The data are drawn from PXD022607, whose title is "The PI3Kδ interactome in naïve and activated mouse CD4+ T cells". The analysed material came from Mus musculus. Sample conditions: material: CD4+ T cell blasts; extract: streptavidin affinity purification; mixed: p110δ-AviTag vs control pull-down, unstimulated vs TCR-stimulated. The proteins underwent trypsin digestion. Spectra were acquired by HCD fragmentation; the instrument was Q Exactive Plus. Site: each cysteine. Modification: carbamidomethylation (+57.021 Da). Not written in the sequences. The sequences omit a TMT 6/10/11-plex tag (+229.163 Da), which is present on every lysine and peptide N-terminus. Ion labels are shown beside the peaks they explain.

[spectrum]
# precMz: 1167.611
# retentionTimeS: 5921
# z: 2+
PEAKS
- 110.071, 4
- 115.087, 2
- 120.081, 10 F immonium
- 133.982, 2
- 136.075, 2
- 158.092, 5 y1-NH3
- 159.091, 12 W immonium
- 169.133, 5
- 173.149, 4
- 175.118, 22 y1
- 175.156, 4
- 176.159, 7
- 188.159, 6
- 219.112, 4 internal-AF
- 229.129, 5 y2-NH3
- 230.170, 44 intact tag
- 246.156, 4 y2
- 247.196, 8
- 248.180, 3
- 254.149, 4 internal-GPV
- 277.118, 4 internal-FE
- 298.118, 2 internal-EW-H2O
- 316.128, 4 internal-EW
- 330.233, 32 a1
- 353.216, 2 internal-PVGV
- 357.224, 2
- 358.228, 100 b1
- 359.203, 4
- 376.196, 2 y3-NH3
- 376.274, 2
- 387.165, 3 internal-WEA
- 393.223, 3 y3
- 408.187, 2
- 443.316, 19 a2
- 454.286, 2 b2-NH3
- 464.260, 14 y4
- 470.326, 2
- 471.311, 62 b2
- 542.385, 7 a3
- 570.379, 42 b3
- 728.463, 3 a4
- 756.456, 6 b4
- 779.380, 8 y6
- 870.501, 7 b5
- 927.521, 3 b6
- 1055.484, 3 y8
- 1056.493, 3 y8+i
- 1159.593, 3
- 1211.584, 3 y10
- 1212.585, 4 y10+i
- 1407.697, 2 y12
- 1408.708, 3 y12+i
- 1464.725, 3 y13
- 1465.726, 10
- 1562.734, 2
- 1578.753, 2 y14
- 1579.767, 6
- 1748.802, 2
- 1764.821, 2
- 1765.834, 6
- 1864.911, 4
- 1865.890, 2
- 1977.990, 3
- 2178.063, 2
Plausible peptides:
#1 QIVWNGPVGVFEWEAFAR [99%]
Modified residues: only the fixed ones
Chemical formula: C109[13C]4H161N26[15N]O27
Share of listed intensity explained: 82%
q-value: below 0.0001
Taxon: Mus musculus
Precursor neutral mass: 2333.207 Da